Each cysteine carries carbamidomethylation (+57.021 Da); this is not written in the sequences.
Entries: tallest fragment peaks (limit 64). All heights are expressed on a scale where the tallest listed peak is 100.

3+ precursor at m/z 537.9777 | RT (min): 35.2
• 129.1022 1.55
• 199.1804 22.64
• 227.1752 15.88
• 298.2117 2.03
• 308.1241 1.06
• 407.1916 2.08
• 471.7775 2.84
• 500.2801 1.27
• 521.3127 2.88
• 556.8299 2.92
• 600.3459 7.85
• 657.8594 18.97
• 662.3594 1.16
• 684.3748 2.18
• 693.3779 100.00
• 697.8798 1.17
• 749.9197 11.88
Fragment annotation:
mz,ion
693.3779,y_14^2
199.1804,a_2
657.8594,y_13^2
227.1752,b_2
749.9197,y_15^2
600.3459,y_12^2
556.8299,y_11^2
521.3127,y_10^2
471.7775,y_9^2
684.3748,y_6-NH3
298.2117,b_3
500.2801,y_15^3
Sequences that fit:
- LLADSAVAGLRPVSSR - fairly confident
Calculated monoisotopic mass: 1610.9104 Da
Precursor error: +0.5 ppm
Neutral mass: 1610.911 Da
Order taken from the database: A8-R16

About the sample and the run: Fragmented by HCD. The sample consists of synthetic peptides.